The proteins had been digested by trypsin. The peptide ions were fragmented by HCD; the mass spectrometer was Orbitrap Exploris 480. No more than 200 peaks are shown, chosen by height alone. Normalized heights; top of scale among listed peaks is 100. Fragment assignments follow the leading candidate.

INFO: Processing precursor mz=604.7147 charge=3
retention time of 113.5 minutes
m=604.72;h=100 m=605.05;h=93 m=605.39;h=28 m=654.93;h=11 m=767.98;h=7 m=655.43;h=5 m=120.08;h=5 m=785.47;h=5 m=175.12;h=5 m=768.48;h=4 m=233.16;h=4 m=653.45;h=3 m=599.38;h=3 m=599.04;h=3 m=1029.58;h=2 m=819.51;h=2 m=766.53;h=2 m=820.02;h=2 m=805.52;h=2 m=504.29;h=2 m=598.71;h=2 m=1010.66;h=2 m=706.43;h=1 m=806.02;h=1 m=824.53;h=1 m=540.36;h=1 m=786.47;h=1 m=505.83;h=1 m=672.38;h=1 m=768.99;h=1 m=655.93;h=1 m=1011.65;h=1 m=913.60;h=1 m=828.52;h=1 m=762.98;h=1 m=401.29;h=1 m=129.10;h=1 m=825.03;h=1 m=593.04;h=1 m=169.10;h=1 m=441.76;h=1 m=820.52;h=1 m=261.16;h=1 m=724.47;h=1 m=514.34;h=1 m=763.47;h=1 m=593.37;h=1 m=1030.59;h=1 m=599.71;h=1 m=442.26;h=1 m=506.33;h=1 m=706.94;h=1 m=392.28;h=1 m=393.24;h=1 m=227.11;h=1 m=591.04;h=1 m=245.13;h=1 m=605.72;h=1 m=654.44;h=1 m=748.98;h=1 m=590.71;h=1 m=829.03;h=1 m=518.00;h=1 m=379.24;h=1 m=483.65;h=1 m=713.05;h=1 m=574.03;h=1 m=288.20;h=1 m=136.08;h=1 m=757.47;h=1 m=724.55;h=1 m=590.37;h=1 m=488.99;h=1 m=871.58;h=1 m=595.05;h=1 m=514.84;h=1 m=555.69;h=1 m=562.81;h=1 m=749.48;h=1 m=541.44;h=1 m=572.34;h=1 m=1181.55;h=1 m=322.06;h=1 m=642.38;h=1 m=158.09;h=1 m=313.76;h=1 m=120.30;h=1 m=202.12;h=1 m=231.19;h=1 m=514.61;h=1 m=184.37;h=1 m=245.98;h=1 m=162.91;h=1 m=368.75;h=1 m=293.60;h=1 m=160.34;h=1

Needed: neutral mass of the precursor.
Result 1811.122 Da; calc: (m/z − 1.00728) × 3.

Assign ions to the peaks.
175.12 = y1+ +R, 288.20 = y2+ +L, 401.29 = y3+ +L, 392.28 = y6++ +ILR, 514.34 = y8++ +PF, 654.93 = y11++ +PAL, 488.99 = y12+++ +R, 518.00 = y13+++ +S, 555.69 = y14+++ +L, 261.16 = b2+ +FL, 504.29 = b4+ +SR, 672.38 = b6+ +PA, 785.47 = b7+ +L, 393.24 = b7++, 441.76 = b8++ +P, 1029.58 = b9+ +F, 706.43 = b12++ +ILR, 762.98 = b13++ +L, 819.51 = b14++ +L, 158.09 = y1-NH3+, 540.36 = y4-NH3+, 653.45 = y5-NH3+, 766.53 = y6-NH3+, 913.60 = y7-NH3+, 1010.66 = y8-NH3+, 505.83 = y8-NH3++, 724.47 = y12-NH3++, 767.98 = y13-NH3++, 824.53 = y14-NH3++, 233.16 = a2+, 757.47 = a7+, 598.71 = precursor-H2O+++, 599.04 = precursor-NH3+++, 604.72 = precursor+++, 169.10 = int PA, 245.13 = int PF, 120.08 = immonium F, 442.26 = b8++ isotope, 506.33 = y8-NH3++ isotope, 514.84 = y8++ isotope, 599.38 = precursor-NH3+++ isotope, 599.71 = precursor-NH3+++ 2nd isotope, 605.05 = precursor+++ isotope, 605.39 = precursor+++ 2nd isotope, 605.72 = precursor+++ 3rd isotope, 655.43 = y11++ isotope, 655.93 = y11++ 2nd isotope, 706.94 = b12++ isotope, 763.47 = b13++ isotope, 768.48 = y13-NH3++ isotope, 768.99 = y13-NH3++ 2nd isotope, 786.47 = b7+ isotope, 820.02 = b14++ isotope, 820.52 = b14++ 2nd isotope, 825.03 = y14-NH3++ isotope, 1011.65 = y8-NH3+ isotope, 1030.59 = b9+ isotope

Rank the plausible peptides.
FLSRPALPFILRLLR
Match confidence: secure, 99%